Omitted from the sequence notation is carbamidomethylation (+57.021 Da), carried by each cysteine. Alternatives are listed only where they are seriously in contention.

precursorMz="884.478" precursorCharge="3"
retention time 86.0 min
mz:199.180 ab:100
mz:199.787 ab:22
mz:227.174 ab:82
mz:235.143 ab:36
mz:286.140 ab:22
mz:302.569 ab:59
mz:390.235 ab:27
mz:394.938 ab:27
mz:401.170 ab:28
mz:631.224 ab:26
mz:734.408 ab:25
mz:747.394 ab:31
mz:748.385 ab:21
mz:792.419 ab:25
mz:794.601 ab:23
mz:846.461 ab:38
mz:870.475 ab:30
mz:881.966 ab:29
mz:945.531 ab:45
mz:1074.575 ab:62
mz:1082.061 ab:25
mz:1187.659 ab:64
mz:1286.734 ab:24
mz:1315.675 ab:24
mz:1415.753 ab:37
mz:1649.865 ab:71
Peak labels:
199.180 → a2
227.174 → b2
1649.865 → y14
1187.659 → y10
1074.575 → y9
945.531 → y8
846.461 → y7
1415.753 → y12
747.394 → y6
881.966 → y15++
390.235 → b3
1082.061 → y19++
1286.734 → y11
286.140 → internal-DGI
First choice: LIYVDDGILSFEVLEVVDDKTIR
Posterior probability: 99%
Calculated monoisotopic mass: 2650.4105 Da; Share of listed intensity explained: 66%; Cleavages seen: 12 of 22; Source protein: Pyruvate kinase (ASPBRDRAFT_29814, A0A1L9UMT3); Measured neutral mass: 2650.412 Da

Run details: The sample was sourced from Aspergillus brasiliensis CBS 101740. Recorded for this sample: strain: CBS 101740; material: conidia; treatment: untreated control; dose: 0 J/cm2. Cleavage enzyme: trypsin. Spectra were acquired on Q Exactive HF.